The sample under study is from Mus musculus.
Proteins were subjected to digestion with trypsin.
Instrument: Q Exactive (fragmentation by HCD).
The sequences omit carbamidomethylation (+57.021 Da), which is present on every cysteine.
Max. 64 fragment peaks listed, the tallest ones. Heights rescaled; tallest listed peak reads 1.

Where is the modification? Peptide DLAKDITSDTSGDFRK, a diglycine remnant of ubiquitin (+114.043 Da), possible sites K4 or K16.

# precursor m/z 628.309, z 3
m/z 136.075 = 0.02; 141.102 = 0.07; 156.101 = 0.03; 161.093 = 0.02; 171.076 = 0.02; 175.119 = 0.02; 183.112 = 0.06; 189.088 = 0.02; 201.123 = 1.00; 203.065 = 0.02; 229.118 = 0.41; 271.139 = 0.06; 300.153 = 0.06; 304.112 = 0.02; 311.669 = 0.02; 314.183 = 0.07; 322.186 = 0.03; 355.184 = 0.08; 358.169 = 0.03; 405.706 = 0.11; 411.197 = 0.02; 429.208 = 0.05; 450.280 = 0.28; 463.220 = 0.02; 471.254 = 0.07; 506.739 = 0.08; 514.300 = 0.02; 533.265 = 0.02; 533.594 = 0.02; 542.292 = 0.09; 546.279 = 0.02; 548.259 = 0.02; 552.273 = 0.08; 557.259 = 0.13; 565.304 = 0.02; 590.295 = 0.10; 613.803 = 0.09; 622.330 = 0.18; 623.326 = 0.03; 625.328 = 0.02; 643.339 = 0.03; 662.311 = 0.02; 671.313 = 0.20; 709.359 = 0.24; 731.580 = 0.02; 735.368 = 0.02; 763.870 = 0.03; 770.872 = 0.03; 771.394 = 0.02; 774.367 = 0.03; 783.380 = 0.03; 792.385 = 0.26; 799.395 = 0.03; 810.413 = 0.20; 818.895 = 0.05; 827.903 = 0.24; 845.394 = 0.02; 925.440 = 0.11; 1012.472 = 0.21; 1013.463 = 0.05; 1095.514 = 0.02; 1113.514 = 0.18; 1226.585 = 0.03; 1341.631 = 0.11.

A modification at K4 accounts for y(3) at 450.280, y(6) at 709.359 and y(9) at 1012.472, whereas one at K16 does not. The residue carrying it is K4: DLAK[GG]DITSDTSGDFRK.

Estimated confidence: 0.99
Labelled peaks: int. TS-CO at 161.09, int. TS-H2O at 171.08, int. TS at 189.09, a(2) at 201.12, int. SD at 203.07, b(2) at 229.12, b(3) at 300.15, int. TSD at 304.11, y(5)²⁺ at 311.67, int. AK[GG] at 314.18, y(6)²⁺ at 355.18, int. K[GG]D at 358.17, y(7)²⁺ at 405.71, int. AK[GG]D at 429.21, y(3) at 450.28, y(8)²⁺ at 463.22, int. K[GG]DI at 471.25, y(9)²⁺ at 506.74, a(4) at 514.30, b(4) at 542.29, y(10)-H2O²⁺ at 548.26, y(14)³⁺ at 552.27, y(10)²⁺ at 557.26, y(4) at 565.30, y(11)²⁺ at 613.80, y(5) at 622.33, y(12)-H2O²⁺ at 662.31, y(12)²⁺ at 671.31, y(6) at 709.36, y(13)-H2O²⁺ at 783.38, y(13)²⁺ at 792.39, y(7) at 810.41, y(14)-H2O²⁺ at 818.90, y(14)²⁺ at 827.90, y(8) at 925.44, y(9) at 1012.47, y(10)-H2O at 1095.51, y(10) at 1113.51, y(11) at 1226.59, y(12) at 1341.63